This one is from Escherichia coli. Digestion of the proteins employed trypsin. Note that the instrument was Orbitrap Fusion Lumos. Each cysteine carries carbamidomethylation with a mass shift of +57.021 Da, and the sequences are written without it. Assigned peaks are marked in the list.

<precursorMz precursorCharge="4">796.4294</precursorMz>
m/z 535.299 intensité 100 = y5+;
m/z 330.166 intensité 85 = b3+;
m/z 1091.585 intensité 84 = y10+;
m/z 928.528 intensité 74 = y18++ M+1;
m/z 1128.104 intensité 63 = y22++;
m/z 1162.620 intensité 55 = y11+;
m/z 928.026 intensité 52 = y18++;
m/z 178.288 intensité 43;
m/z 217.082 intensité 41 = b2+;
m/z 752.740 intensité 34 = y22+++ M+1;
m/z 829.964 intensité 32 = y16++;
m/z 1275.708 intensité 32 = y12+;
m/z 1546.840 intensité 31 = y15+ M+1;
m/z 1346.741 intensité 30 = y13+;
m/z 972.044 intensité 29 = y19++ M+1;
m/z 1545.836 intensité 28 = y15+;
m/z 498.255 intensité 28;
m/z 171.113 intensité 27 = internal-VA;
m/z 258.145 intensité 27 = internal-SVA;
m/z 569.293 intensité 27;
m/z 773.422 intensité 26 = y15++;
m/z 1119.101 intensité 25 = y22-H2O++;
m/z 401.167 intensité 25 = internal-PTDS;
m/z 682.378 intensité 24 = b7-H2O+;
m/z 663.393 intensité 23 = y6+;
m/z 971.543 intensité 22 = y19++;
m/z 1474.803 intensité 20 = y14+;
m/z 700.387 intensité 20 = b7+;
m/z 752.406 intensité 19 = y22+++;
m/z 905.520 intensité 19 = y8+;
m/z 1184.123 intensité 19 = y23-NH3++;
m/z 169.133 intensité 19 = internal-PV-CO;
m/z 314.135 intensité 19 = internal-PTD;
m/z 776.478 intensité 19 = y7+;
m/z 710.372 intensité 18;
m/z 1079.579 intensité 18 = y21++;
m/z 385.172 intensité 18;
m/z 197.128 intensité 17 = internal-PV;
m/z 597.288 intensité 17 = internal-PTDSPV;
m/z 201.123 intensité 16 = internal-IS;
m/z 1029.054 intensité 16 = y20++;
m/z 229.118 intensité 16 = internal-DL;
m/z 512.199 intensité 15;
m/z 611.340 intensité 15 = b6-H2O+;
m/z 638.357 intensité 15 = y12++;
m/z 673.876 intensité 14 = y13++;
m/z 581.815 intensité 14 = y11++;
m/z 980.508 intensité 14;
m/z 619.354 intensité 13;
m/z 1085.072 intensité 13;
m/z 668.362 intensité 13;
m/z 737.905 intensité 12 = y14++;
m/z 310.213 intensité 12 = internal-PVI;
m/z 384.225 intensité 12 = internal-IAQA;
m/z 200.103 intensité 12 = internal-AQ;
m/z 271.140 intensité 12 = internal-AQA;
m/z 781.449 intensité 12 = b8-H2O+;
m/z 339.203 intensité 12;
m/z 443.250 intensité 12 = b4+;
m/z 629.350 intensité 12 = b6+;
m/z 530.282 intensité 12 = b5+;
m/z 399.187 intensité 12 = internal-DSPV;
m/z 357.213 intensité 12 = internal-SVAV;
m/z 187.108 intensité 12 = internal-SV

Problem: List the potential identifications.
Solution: TDLISVAVEPTDSPVIAQALAGEEIKPGPHK
Estimated confidence: 0.99

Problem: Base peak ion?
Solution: Peak m/z 535.299 -> y5+: the last 5 residues (PGPHK), charge 1+.